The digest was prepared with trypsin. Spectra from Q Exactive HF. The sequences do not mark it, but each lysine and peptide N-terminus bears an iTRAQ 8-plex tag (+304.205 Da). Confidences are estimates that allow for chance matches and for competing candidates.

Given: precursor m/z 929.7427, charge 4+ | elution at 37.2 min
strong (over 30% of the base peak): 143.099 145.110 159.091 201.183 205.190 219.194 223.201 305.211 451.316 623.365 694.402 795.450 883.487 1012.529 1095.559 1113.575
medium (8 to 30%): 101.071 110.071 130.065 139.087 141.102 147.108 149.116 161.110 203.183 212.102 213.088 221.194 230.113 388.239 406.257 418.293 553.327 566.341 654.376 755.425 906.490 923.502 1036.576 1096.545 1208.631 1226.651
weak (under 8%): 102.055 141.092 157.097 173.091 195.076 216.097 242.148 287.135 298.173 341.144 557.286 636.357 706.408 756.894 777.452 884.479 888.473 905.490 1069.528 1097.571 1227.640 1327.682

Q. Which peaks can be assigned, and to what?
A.
mz,ion
451.316,y1
566.341,y2
623.365,y3
694.402,y4
795.450,y5
923.502,y6
1036.576,y7
406.257,b1
553.327,b2
654.376,b3
755.425,b4
883.487,b5
1012.529,b6
1113.575,b7
1226.651,b8
1327.682,b9
777.452,y5-H2O
905.490,y6-H2O
906.490,y6-NH3
636.357,b3-H2O
1095.559,b7-H2O
1096.545,b7-NH3
1208.631,b8-H2O
173.091,TA internal
212.102,TQ-H2O internal
216.097,TN internal
230.113,TQ internal
242.148,LQ internal
287.135,TNA internal
101.071,immonium Q
102.055,immonium E
159.091,immonium W
305.211,tag ion

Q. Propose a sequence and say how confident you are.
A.
#1 TFTTQETITNAESAKDWFLQTAGDK (confidence 0.99)

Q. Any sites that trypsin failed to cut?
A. Missed cleavage count: 1; located after K15.

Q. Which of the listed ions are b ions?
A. b1, b2, b3, b4, b5, b6, b7, b8 and b9.

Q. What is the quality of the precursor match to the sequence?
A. m/z calculated: 929.7450. Resulting error: -2.5 ppm.